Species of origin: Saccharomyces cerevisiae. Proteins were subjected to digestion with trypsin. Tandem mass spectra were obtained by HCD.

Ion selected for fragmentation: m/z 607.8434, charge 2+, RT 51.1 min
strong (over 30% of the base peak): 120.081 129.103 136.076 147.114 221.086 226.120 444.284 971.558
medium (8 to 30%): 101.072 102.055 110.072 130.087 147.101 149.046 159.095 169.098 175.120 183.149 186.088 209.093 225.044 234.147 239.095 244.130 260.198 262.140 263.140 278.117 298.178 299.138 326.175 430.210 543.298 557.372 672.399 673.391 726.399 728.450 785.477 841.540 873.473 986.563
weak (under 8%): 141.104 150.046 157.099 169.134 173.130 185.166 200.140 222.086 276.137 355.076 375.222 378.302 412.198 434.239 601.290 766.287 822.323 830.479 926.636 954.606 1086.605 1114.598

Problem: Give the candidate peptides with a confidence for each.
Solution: DKWIDLPISK (0.99)

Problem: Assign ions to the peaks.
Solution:
- y1-H2O, 129.103
- y1-NH3, 130.087
- y1, 147.114
- W immonium, 159.095
- b2-H2O, 226.120
- y2, 234.147
- b2, 244.130
- int(PIS), 298.178
- int(DLP), 326.175
- b3-H2O, 412.198
- b3, 430.210
- y4, 444.284
- b4, 543.298
- y5, 557.372
- y6, 672.399
- y7, 785.477
- y8, 971.558

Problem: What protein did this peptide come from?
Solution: NADH-cytochrome b5 reductase 2 (MCR1, P36060), residues 51 to 60.